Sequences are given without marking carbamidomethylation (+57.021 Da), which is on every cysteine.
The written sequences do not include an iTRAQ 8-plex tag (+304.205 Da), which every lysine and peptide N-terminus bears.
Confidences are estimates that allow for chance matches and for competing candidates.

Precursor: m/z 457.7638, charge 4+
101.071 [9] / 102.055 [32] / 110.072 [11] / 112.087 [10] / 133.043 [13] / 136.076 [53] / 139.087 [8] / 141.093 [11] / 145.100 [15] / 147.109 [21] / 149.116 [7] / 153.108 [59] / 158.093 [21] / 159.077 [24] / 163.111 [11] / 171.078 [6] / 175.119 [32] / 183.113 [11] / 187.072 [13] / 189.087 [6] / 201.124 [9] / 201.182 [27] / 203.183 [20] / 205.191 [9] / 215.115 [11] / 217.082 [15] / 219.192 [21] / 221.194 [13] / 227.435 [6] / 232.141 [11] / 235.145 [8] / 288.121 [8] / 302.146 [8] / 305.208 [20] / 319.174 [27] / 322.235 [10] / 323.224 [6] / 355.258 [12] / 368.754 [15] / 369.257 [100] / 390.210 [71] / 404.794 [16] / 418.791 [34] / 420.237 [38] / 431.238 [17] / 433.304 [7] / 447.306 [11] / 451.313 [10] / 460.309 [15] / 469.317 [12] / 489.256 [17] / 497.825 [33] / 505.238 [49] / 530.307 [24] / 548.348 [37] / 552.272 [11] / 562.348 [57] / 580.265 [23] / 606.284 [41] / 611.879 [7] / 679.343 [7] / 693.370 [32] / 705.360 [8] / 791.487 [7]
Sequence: KVTGEVTDASGR, 99%
Molecular formula: C63[13C]14H134N22[15N]2O26
Explained intensity: 51%
Backbone bonds with an ion: 11 of 11
Neutral mass: 1827.026 Da
Order taken from the database: none
Peak labels: y1 (175.119) | y2 (232.141) | y3 (319.174) | y4 (390.210) | y5 (505.238) | y6 (606.284) | y7 (705.360) | b1++ (369.257) | b2++ (418.791) | b3++ (469.317) | b4++ (497.825) | b5++ (562.348) | b6++ (611.879) | y1-NH3 (158.093) | y2-NH3 (215.115) | y3-NH3 (302.146) | b3-H2O++ (460.309) | internal TG (159.077) | internal VT-H2O (183.113) | internal GE (187.072) | internal TD-CO (189.087) | internal VT (201.124) | internal TD (217.082) | internal TGE (288.121) | immonium E (102.055) | immonium R-NH3 (112.087)

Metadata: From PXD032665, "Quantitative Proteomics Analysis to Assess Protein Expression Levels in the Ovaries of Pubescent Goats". The analysed material came from Capra hircus. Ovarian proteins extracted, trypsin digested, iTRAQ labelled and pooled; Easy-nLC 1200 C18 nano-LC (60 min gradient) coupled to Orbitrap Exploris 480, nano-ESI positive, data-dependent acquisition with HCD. The peptides come from proteins digested with trypsin.